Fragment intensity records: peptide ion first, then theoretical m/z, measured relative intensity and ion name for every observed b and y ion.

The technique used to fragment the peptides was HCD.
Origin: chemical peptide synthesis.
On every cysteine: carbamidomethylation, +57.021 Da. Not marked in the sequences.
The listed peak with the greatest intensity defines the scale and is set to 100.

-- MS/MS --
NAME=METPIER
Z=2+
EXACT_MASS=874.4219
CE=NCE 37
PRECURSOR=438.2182
| Product m/z | Int. (%) | assignment |
| ---: | ---: | ---: |
| 175.119 | 63.0 | y1 |
| 257.653 | 30.0 | y4++ |
| 261.090 | 42.0 | b2 |
| 304.162 | 19.0 | y2 |
| 362.138 | 5.0 | b3 |
| 417.246 | 28.0 | y3 |
| 514.298 | 100.0 | y4 |
| 615.346 | 51.0 | y5 |
| 744.389 | 32.0 | y6 |

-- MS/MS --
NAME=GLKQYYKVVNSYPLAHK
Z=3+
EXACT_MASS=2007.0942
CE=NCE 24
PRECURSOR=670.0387
| Product m/z | Int. (%) | assignment |
| ---: | ---: | ---: |
| 490.782 | 33.3 | b8++ |
| 540.316 | 33.3 | b9++ |
| 565.346 | 100.0 | y5 |
| 791.425 | 66.7 | y13++ |
| 855.454 | 100.0 | y14++ |
| 929.484 | 66.7 | y8 |

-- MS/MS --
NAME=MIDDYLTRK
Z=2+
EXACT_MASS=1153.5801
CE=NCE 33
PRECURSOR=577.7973
| Product m/z | Int. (%) | assignment |
| ---: | ---: | ---: |
| 147.113 | 7.0 | y1 |
| 245.132 | 12.0 | b2 |
| 303.214 | 3.0 | y2 |
| 340.708 | 2.0 | y5++ |
| 360.159 | 5.0 | b3 |
| 398.222 | 2.0 | y6++ |
| 404.262 | 9.0 | y3 |
| 455.735 | 5.0 | y7++ |
| 475.186 | 4.0 | b4 |
| 512.277 | 10.0 | y8++ |
| 517.346 | 14.0 | y4 |
| 680.409 | 32.0 | y5 |
| 795.436 | 25.0 | y6 |
| 910.463 | 100.0 | y7 |
| 1008.482 | 1.0 | b8 |
| 1023.547 | 18.0 | y8 |

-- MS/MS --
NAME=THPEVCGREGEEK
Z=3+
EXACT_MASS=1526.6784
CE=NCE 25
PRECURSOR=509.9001
| Product m/z | Int. (%) | assignment |
| ---: | ---: | ---: |
| 239.114 | 30.0 | b2 |
| 276.155 | 3.0 | y2 |
| 532.245 | 1.0 | y9++ |
| 626.772 | 5.0 | b11++ |
| 645.293 | 100.0 | y11++ |
| 691.294 | 1.0 | b12++ |